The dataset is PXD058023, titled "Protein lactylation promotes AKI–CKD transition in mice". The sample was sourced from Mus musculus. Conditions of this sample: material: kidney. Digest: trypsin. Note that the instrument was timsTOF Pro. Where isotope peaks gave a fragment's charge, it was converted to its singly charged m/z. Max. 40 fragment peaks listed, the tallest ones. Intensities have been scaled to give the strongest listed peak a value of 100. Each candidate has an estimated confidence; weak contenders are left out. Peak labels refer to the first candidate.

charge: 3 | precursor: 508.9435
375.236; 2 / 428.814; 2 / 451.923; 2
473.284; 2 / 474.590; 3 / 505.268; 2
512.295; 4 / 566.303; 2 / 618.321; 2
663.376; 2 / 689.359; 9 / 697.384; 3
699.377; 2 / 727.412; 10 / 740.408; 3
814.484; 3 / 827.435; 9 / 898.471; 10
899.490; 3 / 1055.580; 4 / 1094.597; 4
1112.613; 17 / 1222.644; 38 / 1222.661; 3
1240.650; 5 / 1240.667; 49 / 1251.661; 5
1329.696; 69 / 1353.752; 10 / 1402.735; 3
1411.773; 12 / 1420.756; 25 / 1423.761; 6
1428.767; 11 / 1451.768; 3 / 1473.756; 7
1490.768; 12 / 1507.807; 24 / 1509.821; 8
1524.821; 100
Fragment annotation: y3 +TVR = 375.236 | y4 +H = 512.295 | y6 +LD = 740.408 | y7 +S = 827.435 | y8 +A = 898.471 | y9 +K[hydroxyisobutyryl] = 1112.613 | y10 +Q = 1240.667 | y11 +L = 1353.752 | y11+++ = 451.923 | y9-H2O = 1094.597 | y10-H2O = 1222.661 | parent = 1524.821
Candidate: NGLQK[hydroxyisobutyryl]ASLDHTVR (0.90)
Molecular formula: C64H109N21O22
Theoretical neutral mass: 1523.8056 Da
Precursor mass error: +2.0 ppm
Explained intensity: 44%
Bond coverage: 8 of 12
Source protein: Peroxisomal bifunctional enzyme (Ehhadh, Q9DBM2)
Species: Mus musculus
Order not fixed by the main ion series: N1-G2, L8-D9, T11-R13